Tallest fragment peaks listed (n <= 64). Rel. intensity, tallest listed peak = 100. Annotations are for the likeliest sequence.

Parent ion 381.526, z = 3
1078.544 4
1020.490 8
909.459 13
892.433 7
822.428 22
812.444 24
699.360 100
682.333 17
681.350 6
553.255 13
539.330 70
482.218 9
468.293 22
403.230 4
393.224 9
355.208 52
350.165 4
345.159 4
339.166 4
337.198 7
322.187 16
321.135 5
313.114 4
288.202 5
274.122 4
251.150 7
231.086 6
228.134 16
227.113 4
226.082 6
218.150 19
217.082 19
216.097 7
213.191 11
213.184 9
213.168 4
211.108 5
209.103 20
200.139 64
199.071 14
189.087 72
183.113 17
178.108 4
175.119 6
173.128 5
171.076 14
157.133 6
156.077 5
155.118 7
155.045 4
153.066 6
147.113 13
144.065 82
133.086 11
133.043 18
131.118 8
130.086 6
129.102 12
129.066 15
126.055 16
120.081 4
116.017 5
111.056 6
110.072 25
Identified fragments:
ion	m/z
y1	147.113
y2	218.150
y3	355.208
y3^2	178.108
y4	468.293
y5	539.330
y6	699.360
y7	812.444
b2	217.082
y1-H2O	129.102
y1-NH3	130.086
y2-H2O	200.139
y3-H2O	337.198
y6-NH3	682.333
y8-NH3	909.459
b2-H2O	199.071
b3-H2O	313.114
a2	189.087
internal HA	209.103
internal TN	216.097
internal NL	228.134
internal IH	251.150
internal LC[Carbamidomethyl]	274.122
internal AIH	322.187
internal LC[Carbamidomethyl]A	345.159
internal AIHA	393.224
internal C[Carbamidomethyl]AIH	482.218
imm H	110.072
imm C(cam)	133.043
Potential peptides:
- DTNLC[Carbamidomethyl]AIHAK	high, 99%
PTMs: carbamidomethylation on C5; Formula: C47H79N15O16S; Calculated monoisotopic mass: 1141.5550 Da; Bonds covered: 8 of 9; Precursor neutral mass: 1141.556 Da; Specificity: one end was not made by the enzyme; Residues the ladder does not order: D1-T2

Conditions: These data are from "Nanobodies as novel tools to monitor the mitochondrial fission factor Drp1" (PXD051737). The sample was prepared from Homo sapiens. The sample: strain: U2OS; material: cell lysate pull-down (bound fraction); extract: nanotrap immunoprecipitation. Protease for the digest: trypsin. The mass spectrometer used for acquisition was Q Exactive HF. Note that fragments of known charge are reported as if singly charged.